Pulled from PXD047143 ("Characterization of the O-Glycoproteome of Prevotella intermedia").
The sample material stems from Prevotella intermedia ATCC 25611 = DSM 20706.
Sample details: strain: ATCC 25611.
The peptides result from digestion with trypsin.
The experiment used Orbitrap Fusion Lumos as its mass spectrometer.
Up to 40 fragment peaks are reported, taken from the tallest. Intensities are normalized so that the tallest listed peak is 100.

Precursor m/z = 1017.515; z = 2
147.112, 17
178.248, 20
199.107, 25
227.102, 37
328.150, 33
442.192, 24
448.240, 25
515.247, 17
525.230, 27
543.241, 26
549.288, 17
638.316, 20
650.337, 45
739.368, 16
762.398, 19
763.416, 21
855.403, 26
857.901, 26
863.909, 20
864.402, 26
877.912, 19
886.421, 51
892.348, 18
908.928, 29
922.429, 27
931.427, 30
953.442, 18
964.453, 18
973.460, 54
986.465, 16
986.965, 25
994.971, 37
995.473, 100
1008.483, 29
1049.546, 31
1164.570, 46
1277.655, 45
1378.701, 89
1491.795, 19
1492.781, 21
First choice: PETNTLTLDNATITTTAEK [99%]
PTMs: none; Cleavages seen: 13 of 18; Organism: Prevotella intermedia; Residues the ladder does not order: P1-E2, N10-T12, T16-E18
Annotation:
147.112, 17 = y1
178.248, 20 = none
199.107, 25 = a2
227.102, 37 = b2
328.150, 33 = b3
442.192, 24 = b4
448.240, 25 = y4
515.247, 17 = a5
525.230, 27 = b5-H2O
543.241, 26 = b5
549.288, 17 = y5
638.316, 20 = b6-H2O
650.337, 45 = y6
739.368, 16 = b7-H2O
762.398, 19 = none
763.416, 21 = y7
855.403, 26 = none
857.901, 26 = none
863.909, 20 = none
864.402, 26 = none
877.912, 19 = none
886.421, 51 = none
892.348, 18 = none
908.928, 29 = none
922.429, 27 = none
931.427, 30 = none
953.442, 18 = none
964.453, 18 = none
973.460, 54 = none
986.465, 16 = none
986.965, 25 = none
994.971, 37 = none
995.473, 100 = none
1008.483, 29 = none
1049.546, 31 = y10
1164.570, 46 = y11
1277.655, 45 = y12
1378.701, 89 = y13
1491.795, 19 = y14
1492.781, 21 = none